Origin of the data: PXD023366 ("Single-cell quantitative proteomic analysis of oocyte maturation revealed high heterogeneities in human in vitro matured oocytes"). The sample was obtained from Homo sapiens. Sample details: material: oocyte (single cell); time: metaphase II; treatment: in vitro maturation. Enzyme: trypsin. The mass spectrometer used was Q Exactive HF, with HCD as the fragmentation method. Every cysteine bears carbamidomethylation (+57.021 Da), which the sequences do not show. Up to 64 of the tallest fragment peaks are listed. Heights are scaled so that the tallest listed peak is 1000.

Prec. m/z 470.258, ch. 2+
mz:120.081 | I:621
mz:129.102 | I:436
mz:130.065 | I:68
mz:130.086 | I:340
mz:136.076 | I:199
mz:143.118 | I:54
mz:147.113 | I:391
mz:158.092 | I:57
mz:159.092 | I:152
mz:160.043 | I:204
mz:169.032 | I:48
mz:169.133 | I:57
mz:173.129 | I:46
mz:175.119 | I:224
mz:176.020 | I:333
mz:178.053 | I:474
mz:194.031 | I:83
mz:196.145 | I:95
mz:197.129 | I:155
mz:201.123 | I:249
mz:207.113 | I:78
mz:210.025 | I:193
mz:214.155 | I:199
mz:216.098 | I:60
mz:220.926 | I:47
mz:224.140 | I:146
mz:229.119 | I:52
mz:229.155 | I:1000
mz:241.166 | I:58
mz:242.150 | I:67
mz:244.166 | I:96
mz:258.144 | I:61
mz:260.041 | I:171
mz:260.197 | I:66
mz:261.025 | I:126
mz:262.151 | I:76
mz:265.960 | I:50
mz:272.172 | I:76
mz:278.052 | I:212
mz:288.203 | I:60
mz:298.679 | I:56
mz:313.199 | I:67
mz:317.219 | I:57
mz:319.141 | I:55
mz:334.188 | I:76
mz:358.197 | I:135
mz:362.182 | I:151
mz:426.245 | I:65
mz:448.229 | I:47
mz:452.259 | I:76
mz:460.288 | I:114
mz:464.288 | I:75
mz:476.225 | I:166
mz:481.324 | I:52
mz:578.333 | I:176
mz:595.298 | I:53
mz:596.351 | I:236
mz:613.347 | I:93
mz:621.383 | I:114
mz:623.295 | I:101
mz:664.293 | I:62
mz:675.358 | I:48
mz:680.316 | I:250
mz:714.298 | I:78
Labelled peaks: 147.113 -> y1, 260.197 -> y2, 317.219 -> y3, 464.288 -> y4, 578.333 -> y5, 358.197 -> y6++, 362.182 -> b3, 476.225 -> b4, 623.295 -> b5, 680.316 -> b6, 129.102 -> y1-H2O, 130.086 -> y1-NH3, 207.113 -> b2-H2O, 197.129 -> a2, 334.188 -> a3, 448.229 -> a4, 595.298 -> a5, 319.141 -> internal NFG, 120.081 -> imm(F)
Proposed sequence: [Gln->pyro-Glu]-QLHNFGIK
Match confidence: very high
Could also be: none close
PTMs: cyclisation to pyroglutamate on the N-terminus | Formula: C44H66N12O11 | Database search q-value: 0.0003 | Protein match: Lysine-specific histone demethylase 2 (KDM1B, Q8NB78) | Location: 400-407 | Organism: Homo sapiens | Neutral mass: 938.501 Da